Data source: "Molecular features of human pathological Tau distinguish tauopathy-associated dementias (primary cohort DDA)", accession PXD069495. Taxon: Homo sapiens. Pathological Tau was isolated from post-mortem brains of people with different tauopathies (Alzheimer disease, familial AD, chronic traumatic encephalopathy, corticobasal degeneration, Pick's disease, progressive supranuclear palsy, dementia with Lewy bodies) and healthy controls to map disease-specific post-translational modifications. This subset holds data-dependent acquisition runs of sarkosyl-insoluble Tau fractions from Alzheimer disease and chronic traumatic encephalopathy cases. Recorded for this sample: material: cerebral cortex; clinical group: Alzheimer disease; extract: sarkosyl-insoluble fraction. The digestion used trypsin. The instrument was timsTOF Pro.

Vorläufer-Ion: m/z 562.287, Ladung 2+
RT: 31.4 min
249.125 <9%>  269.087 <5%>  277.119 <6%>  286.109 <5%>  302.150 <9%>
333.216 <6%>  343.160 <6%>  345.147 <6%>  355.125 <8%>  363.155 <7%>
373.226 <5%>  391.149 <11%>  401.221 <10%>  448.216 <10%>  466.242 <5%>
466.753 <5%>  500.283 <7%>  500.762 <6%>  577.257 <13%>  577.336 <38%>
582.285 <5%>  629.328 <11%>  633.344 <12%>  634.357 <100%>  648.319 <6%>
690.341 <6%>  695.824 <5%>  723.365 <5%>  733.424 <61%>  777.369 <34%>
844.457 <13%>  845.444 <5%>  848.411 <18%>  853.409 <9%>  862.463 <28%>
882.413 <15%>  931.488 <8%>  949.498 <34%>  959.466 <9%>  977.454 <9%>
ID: SSSEVGPFVSK (prob. 99%)
Mods: none | Elemental formula: C49H78N12O18 | Intensity explained: 61% | Bonds covered: 7 of 10 | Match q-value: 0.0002 | Source protein: Methylglutaconyl-CoA hydratase, mitochondrial (AUH, Q13825) | Protein positions: 150-160 | Taxon: Homo sapiens | Observed mass: 1122.559 Da | Residues the ladder does not order: P7-F8, V9-S10
Peaks accounted for:
| m/z | ion |
|---|---|
| 333.216 | y3 |
| 577.336 | y5 |
| 634.357 | y6 |
| 733.424 | y7 |
| 862.463 | y8 |
| 949.498 | y9 |
| 391.149 | b4 |
| 977.454 | b10 |
| 844.457 | y8-H2O |
| 845.444 | y8-NH3 |
| 931.488 | y9-H2O |
| 466.242 | y9-H2O(2+) |
| 959.466 | b10-H2O |
| 302.150 | int(GPF) |
| 401.221 | int(VGPF) |